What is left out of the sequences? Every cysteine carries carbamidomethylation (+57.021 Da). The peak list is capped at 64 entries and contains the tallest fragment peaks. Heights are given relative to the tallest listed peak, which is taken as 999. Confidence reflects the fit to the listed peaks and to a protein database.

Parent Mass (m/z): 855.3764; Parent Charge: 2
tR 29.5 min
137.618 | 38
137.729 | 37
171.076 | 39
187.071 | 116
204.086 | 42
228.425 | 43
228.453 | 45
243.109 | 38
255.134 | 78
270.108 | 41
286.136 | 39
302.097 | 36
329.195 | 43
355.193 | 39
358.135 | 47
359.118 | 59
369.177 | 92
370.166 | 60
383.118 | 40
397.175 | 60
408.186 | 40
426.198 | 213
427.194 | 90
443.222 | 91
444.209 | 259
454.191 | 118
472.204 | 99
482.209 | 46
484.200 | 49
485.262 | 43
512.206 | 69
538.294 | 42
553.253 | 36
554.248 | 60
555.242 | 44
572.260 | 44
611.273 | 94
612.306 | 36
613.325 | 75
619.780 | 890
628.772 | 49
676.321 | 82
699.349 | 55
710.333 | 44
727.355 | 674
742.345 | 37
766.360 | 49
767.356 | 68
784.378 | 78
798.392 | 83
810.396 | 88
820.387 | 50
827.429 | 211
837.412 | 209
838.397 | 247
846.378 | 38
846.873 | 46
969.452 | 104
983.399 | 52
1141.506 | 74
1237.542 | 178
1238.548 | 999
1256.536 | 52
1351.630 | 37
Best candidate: GEN[Deamidated]GLPGDNGAP[Oxidation]GPMGPR
Confidence: 80%
Next best: GEN[Deamidated]GLPGDNGAPGPM[Oxidation]GPR, 15%; GEN[Deamidated]GLPGDNGAPGP[Oxidation]MGPR, 5%
Source protein: Collagen alpha-1(III) chain (Col3a1, P13941) | Taxon: Rattus norvegicus | Precursor neutral mass: 1708.738 Da
Assignments (first sequence): internal P[Oxidation]G 171.076 | b2 187.071 | internal NGA 243.109 | internal PGD 270.108 | internal N[Deamidated]GL 286.136 | b3 302.097 | y3 329.195 | internal DNGA 358.135 | b4 359.118 | a5 444.209 | b5-H2O 454.191 | b5 472.204 | internal PGDNGA 512.206 | y13-NH3(2+) 611.273 | y13(2+) 619.780 | y14(2+) 676.321 | y7-NH3 710.333 | y7 727.355 | y8 798.392 | y9-NH3 838.397 | precursor-H2O(2+) 846.378 | precursor-NH3(2+) 846.873 | y10 969.452 | b11 983.399 | y12 1141.506 | y13 1238.548 | y14 1351.630

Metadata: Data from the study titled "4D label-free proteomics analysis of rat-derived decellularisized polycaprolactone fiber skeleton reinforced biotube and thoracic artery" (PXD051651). The sample was prepared from Rattus norvegicus. Decellularized scaffolds trypsin-digested; peptides separated on EASY-nLC 1000 nano-UHPLC, NSI ionization, analysed label-free (4D) on Orbitrap Exploris 480. Recorded for this sample: material: decellularized polycaprolactone fiber reinforced biotube. Proteins were cut into peptides with trypsin. MS/MS fragmentation: HCD.